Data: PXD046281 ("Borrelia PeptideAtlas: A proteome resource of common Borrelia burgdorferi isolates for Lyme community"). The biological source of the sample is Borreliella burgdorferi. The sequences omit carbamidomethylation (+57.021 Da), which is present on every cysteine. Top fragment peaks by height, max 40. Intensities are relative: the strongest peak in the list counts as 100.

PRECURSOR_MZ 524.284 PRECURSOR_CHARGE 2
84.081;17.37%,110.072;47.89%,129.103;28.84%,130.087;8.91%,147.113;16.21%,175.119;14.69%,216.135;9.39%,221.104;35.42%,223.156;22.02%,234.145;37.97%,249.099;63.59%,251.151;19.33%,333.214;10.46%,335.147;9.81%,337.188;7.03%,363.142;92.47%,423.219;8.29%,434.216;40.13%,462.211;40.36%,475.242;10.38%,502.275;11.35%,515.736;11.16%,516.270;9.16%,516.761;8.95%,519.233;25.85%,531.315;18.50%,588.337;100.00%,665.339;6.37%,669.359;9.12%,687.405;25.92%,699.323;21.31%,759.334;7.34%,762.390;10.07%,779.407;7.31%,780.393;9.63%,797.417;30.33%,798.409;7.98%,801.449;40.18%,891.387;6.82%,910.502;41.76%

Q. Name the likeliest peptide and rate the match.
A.
1) HLM(+15.99)GIVFSK: strong, 90%

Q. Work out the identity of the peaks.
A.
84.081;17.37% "immonium K-NH3",110.072;47.89% "immonium H",129.103;28.84% "y1-H2O",130.087;8.91% "y1-NH3",147.113;16.21% "y1",175.119;14.69% "none",216.135;9.39% "y2-H2O",221.104;35.42% "none",223.156;22.02% "a2",234.145;37.97% "y2",249.099;63.59% "none",251.151;19.33% "b2",333.214;10.46% "none",335.147;9.81% "none",337.188;7.03% "none",363.142;92.47% "none",423.219;8.29% "none",434.216;40.13% "none",462.211;40.36% "none",475.242;10.38% "none",502.275;11.35% "none",515.736;11.16% "none",516.270;9.16% "none",516.761;8.95% "none",519.233;25.85% "none",531.315;18.50% "none",588.337;100.00% "none",665.339;6.37% "none",669.359;9.12% "none",687.405;25.92% "none",699.323;21.31% "none",759.334;7.34% "none",762.390;10.07% "none",779.407;7.31% "y7-H2O",780.393;9.63% "y7-NH3",797.417;30.33% "y7",798.409;7.98% "y7 M+1",801.449;40.18% "none",891.387;6.82% "none",910.502;41.76% "y8"

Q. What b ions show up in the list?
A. b2.

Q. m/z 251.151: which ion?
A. mz=251.151; ion=b2; description=the first 2 residues (HL), charge 1+